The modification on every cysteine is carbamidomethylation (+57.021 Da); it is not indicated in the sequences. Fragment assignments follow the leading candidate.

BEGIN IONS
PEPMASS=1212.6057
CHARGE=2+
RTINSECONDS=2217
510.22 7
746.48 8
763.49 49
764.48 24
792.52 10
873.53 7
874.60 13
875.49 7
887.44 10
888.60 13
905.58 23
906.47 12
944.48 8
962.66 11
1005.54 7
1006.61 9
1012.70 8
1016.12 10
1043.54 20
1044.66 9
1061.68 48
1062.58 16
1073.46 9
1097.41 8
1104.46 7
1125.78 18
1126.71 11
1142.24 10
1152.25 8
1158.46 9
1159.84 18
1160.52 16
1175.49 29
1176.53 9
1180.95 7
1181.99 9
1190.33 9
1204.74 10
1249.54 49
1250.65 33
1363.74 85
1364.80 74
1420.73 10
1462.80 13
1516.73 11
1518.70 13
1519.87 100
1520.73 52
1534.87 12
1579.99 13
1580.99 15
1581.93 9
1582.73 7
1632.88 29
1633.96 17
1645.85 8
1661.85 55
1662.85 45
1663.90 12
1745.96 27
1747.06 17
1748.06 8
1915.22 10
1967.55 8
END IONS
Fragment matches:
510.22: y4
746.48: y7-17
763.49: y7
792.52: b8
887.44: b9-18
905.58: b9
906.47: b9 M+1
944.48: b10-18
962.66: b10
1005.54: y9
1043.54: b11-18
1044.66: b11-18 M+1
1061.68: b11
1062.58: b11 M+1
1097.41: y21^2
1249.54: y11
1250.65: y11 M+1
1363.74: y12
1364.80: y12 M+1
1462.80: y13
1516.73: b15-17
1519.87: y14
1520.73: y14 M+1
1632.88: y15
1633.96: y15 M+1
1661.85: b16
1662.85: b16 M+1
1745.96: y16
1747.06: y16 M+1
Proposed sequence: ACGLGGYLLGVNPFNQPGVEAYK (confidence 99%)
Modifications: only the fixed ones; Molecular formula: C110H166N28O32S; Calculated mass: 2423.1944 Da; Share of listed intensity explained: 68%; Cleavages seen: 10 of 22; Order not shown by the fragments: A1-C2, G3-Y7, P13-F14, N15-Q16, P17-V19, E20-K23

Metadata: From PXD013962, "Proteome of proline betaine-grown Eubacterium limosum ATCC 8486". The biological material was derived from Eubacterium limosum. The study asks which enzymes let the human gut acetogen Eubacterium limosum demethylate proline betaine to N-methyl proline. Cells grown on defined medium with proline betaine were profiled by proteomics, and the proteomes were compared with lactate-grown cells to find the proline betaine:tetrahydrofolate methyltransferase system. Anaerobic cultures harvested at OD600 0.45; cryogrinding, RIPA and urea/thiourea lysis, TCA precipitation, trypsin digestion; 2D LC (high-pH C18, 8 fractions, then low-pH C18) on Orbitrap Fusion with CID/ETD ion-trap MS2. Protein digestion was performed with trypsin. Spectra were acquired on Orbitrap Fusion. The fragment scans are low resolution (about ±0.5 m/z).